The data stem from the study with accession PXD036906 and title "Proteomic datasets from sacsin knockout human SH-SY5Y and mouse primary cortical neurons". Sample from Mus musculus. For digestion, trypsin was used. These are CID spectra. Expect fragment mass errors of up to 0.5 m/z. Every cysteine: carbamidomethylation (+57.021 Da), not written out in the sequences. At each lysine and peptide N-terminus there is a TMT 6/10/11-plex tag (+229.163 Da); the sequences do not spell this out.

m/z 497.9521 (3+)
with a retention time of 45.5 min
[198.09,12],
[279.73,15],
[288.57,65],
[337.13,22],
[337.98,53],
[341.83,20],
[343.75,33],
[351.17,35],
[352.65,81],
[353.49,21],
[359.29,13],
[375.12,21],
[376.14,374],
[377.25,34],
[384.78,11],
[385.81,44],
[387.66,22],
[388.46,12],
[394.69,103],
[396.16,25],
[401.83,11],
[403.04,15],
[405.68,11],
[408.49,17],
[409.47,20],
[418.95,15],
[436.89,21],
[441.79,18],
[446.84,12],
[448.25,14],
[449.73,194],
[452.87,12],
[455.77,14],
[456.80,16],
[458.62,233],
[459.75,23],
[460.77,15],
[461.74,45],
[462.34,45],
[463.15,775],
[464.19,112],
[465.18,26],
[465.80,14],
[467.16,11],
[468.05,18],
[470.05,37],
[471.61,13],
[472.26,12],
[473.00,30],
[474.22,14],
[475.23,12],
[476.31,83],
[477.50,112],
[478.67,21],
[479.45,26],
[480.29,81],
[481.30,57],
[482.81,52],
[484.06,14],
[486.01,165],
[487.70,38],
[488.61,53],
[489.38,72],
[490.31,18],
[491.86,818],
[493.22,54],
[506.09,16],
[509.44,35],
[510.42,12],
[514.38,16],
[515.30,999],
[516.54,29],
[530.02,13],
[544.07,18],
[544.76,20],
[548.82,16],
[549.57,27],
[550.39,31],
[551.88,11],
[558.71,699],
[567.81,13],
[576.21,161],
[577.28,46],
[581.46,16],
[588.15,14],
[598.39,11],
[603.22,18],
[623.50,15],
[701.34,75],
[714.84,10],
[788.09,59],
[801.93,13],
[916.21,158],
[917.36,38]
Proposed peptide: GEGDLSQLSK (0.99)
PTMs: only the fixed ones
Elemental formula: C58[13C]8H112N14[15N]2O22
Precursor error: -0.1 ppm
Share of listed intensity explained: 70%
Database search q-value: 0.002
From protein: Spliceosome-associated protein CWC15 homolog (Cwc15, Q9JHS9)
Position in protein: 19-28
Protein's organism: Mus musculus
Stretches of unproven order: G1-G3, D4-L5
Assigned peaks:
| m/z | ion |
|---|---|
| 515.30 | b(8)++ |
| 491.86 | parent-H2O+++ |
| 463.15 | y(2)+ |
| 558.71 | b(9)++ |
| 376.14 | y(1)+ |
| 458.62 | b(7)++ |
| 449.73 | b(7)-H2O++ |
| 576.21 | y(3)+ |
| 916.21 | b(7)+ |
| 464.19 | y(2)+ isotope |
| 394.69 | b(6)++ |
| 352.65 | y(4)++ |
| 701.34 | b(5)+ |
| 577.28 | y(3)+ isotope |
| 917.36 | b(7)+ isotope |
| 351.17 | b(5)++ |
| 377.25 | y(1)+ isotope |
| 473.00 | b(3)+ |
| 396.16 | y(5)++ |